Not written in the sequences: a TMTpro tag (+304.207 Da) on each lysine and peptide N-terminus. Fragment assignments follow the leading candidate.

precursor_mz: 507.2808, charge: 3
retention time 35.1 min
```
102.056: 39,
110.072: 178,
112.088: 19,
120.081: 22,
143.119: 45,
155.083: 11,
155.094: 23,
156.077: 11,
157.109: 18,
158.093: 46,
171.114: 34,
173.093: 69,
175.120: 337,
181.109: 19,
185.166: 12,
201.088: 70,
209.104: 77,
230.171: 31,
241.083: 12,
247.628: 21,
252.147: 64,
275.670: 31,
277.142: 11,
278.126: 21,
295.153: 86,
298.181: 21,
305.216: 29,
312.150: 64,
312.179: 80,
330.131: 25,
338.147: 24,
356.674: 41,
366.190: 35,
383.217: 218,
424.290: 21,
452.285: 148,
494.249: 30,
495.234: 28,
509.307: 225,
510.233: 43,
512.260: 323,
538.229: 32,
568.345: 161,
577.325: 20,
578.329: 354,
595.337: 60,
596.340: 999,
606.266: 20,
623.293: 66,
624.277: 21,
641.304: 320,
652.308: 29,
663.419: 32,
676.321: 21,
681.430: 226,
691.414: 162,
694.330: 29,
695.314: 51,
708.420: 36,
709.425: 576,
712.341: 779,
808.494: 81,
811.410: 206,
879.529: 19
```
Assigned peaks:
- y1, 175.120
- y2, 312.179
- y3, 383.217
- y4, 512.260
- y5, 641.304
- y6, 712.341
- y6^2, 356.674
- y7, 811.410
- b1, 452.285
- b2, 509.307
- b3, 596.340
- b4, 709.425
- b5, 808.494
- b6, 879.529
- y1-H2O, 157.109
- y1-NH3, 158.093
- y2-NH3, 295.153
- y3-NH3, 366.190
- y4-H2O, 494.249
- y4-NH3, 495.234
- y4-H2O^2, 247.628
- y5-H2O, 623.293
- y5-NH3, 624.277
- y5-H2O^2, 312.150
- y6-H2O, 694.330
- y6-NH3, 695.314
- b3-H2O, 578.329
- b4-H2O, 691.414
- a1, 424.290
- a3, 568.345
- a4, 681.430
- internal VA-CO, 143.119
- internal VA, 171.114
- internal AE-CO, 173.093
- internal AH-CO, 181.109
- internal AE, 201.088
- internal AH, 209.104
- internal AEE, 330.131
- internal EAH, 338.147
- immonium E, 102.056
- immonium H, 110.072
- immonium R-NH3, 112.088
- immonium F, 120.081
- cleaved tag, 305.216
Top candidate: FGSLVAEEAHR (confidence 99%)
Molecular formula: C61[13C]7H107N17[15N]2O20
Monoisotopic mass: 1518.8115 Da
Intensity explained: 92%
Bond coverage: 10 of 10
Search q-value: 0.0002
Organism: Mus musculus
Precursor neutral mass: 1518.821 Da

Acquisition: The sample was obtained from Mus musculus. Conditions of this sample: run type: fraction series; material: white adipose tissue; fraction: basic pH reverse phase fraction 34. Proteolysis: trypsin. The fragmentation method was HCD, and the measurements were made on Q Exactive HF.